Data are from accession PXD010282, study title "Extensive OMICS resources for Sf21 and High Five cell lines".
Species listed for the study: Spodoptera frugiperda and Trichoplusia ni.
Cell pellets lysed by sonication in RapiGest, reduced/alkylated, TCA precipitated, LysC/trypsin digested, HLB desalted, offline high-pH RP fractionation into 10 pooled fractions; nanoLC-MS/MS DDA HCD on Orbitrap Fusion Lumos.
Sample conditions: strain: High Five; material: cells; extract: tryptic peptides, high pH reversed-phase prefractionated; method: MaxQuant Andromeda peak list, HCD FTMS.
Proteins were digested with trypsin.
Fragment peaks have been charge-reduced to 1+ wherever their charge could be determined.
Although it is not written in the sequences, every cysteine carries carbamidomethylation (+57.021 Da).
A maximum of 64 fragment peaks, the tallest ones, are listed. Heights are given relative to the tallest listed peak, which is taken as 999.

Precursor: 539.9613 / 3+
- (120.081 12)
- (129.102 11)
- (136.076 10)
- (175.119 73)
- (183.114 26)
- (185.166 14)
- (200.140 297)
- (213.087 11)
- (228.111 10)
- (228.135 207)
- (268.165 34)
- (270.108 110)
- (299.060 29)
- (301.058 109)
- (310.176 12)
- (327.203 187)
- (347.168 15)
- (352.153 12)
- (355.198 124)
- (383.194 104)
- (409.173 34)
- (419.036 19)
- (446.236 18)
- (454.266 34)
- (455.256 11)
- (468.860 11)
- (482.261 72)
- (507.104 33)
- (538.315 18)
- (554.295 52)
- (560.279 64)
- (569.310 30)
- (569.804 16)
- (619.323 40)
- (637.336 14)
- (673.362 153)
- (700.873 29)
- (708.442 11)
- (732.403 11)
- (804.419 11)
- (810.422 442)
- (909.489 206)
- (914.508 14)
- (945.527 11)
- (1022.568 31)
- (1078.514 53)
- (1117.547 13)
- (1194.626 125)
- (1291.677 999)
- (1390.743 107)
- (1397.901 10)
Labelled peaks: y1 175.119 | y3 347.168 | y4 446.236 | y5 560.279 | y6 673.362 | y7 810.422 | y8 909.489 | y9 1022.568 | y10(2+) 569.310 | y11 1194.626 | y12 1291.677 | y13 1390.743 | b2 228.135 | b3 327.203 | y12-18(2+) 637.336 | b3-17 310.176 | a2 200.140 | internal PGD 270.108 | internal PGDI 383.194 | internal PGDIV 482.261 | internal PGDIVH 619.323
Matches:
1. NLVPGDIVHLNVGDR	secure, 99%
Modifications: none
Chemical formula: C70H116N22O22
Theoretical neutral mass: 1616.8635 Da
Error: -0.9 ppm
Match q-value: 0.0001
Neutral mass: 1616.862 Da
Stretches of unproven order: N1-L2, G13-D14